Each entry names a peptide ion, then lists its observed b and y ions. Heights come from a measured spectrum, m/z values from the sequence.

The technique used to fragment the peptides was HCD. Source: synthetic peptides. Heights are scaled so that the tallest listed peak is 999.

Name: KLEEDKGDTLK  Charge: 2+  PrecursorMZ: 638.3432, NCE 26
* 574.296: 999 = y10++
* 1034.500: 785 = y9+
* 1147.584: 640 = y10+
* 915.442: 480 = b8+
* 661.388: 466 = y6+
* 1129.573: 427 = b10+
* 615.298: 391 = b5+
* 147.113: 384 = y1+
* 361.245: 366 = y3+
* 517.754: 289 = y9++
* 565.290: 226 = b10++
* 905.457: 211 = y8+
* 242.186: 170 = b2+
* 776.415: 162 = y7+
* 533.293: 156 = y5+
* 1016.490: 139 = b9+
* 743.393: 126 = b6+
* 260.197: 115 = y2+
* 371.229: 111 = b3+
* 508.748: 64 = b9++
* 500.271: 58 = b4+

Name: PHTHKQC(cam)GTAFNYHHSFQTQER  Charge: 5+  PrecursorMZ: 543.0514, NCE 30
* 533.268: 999 = y4+
* 235.119: 606 = b2+
* 432.220: 573 = y3+
* 661.326: 442 = y5+
* 559.762: 435 = b10++
* 606.274: 350 = b15+++
* 304.162: 340 = y2+
* 690.317: 297 = b12++
* 635.285: 275 = b16+++
* 524.243: 239 = b9++
* 175.119: 226 = y1+
* 633.296: 195 = b11++
* 684.308: 194 = b17+++
* 840.378: 187 = b14++
* 723.829: 174 = y11++
* 908.908: 135 = b15++
* 666.808: 127 = y10++
* 797.363: 126 = y12++
* 516.747: 120 = y8++
* 1032.486: 118 = y8+
* 267.138: 81 = y4++

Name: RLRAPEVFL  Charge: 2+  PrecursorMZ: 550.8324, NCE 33
* 362.217: 999 = b6++
* 279.170: 470 = y2+
* 485.285: 431 = b8++
* 411.751: 315 = b7++
* 132.102: 106 = y1+
* 944.556: 75 = y8+
* 822.494: 72 = b7+
* 723.426: 62 = b6+
* 426.294: 62 = b3+
* 497.331: 56 = b4+
* 604.334: 53 = y5+
* 831.472: 33 = y7+
* 249.169: 24 = b4++
* 297.695: 21 = b5++
* 675.371: 21 = y6+
* 270.192: 18 = b2+
* 378.239: 16 = y3+
* 969.563: 15 = b8+
* 594.383: 6 = b5+

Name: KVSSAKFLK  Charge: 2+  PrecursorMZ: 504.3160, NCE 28
* 748.435: 999 = b7+
* 147.113: 564 = y1+
* 260.197: 328 = y2+
* 861.519: 169 = b8+
* 374.721: 105 = b7++
* 440.269: 43 = y8++
* 693.429: 39 = y6+
* 879.530: 37 = y8+
* 431.263: 22 = b8++
* 347.218: 17 = y6++

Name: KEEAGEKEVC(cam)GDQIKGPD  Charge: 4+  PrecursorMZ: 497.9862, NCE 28
* 416.214: 999 = y4+
* 500.751: 860 = b9++
* 529.298: 804 = y5+
* 666.790: 791 = b12++
* 580.766: 364 = b10++
* 730.820: 314 = b13++
* 657.357: 286 = y6+
* 586.949: 280 = b16+++
* 288.119: 277 = y3+
* 609.277: 277 = y11++
* 451.217: 241 = b8++
* 644.289: 205 = b6+
* 492.233: 149 = y13+++
* 231.098: 141 = y2+
* 387.187: 108 = b3+
* 329.182: 106 = y6++
* 458.225: 100 = b4+
* 772.384: 91 = y7+
* 134.045: 86 = y1+
* 829.405: 71 = y8+
* 265.153: 68 = y5++
* 787.362: 66 = b14++
* 515.246: 65 = b5+
* 444.863: 42 = b12+++
* 387.513: 39 = b10+++
* 386.695: 33 = y7++
* 495.221: 25 = y9++
* 322.648: 23 = b6++
* 619.300: 22 = b17+++
* 258.145: 21 = b2+
* 1000.495: 21 = b9+

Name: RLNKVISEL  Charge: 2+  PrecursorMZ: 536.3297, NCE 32
* 724.483: 999 = b6+
* 611.399: 773 = b5+
* 512.330: 384 = b4+
* 470.782: 292 = b8++
* 811.515: 284 = b7+
* 940.557: 228 = b8+
* 348.177: 202 = y3+
* 362.745: 197 = b6++
* 132.102: 180 = y1+
* 306.203: 145 = b5++
* 406.261: 125 = b7++
* 384.235: 116 = b3+
* 261.145: 92 = y2+
* 461.261: 36 = y4+
* 270.192: 31 = b2+

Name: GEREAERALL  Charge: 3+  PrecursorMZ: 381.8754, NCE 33
* 414.702: 999 = b7++
* 450.220: 310 = b8++
* 132.102: 216 = y1+
* 506.762: 85 = b9++
* 672.295: 79 = b6+
* 601.367: 78 = y5+
* 479.277: 77 = y8++
* 472.324: 50 = y4+
* 472.215: 45 = b4+
* 343.172: 45 = b3+
* 543.252: 36 = b5+
* 543.799: 32 = y9++
* 187.071: 30 = b2+
* 672.404: 29 = y6+
* 245.186: 14 = y2+
* 899.433: 12 = b8+
* 801.446: 8 = y7+
* 172.090: 4 = b3++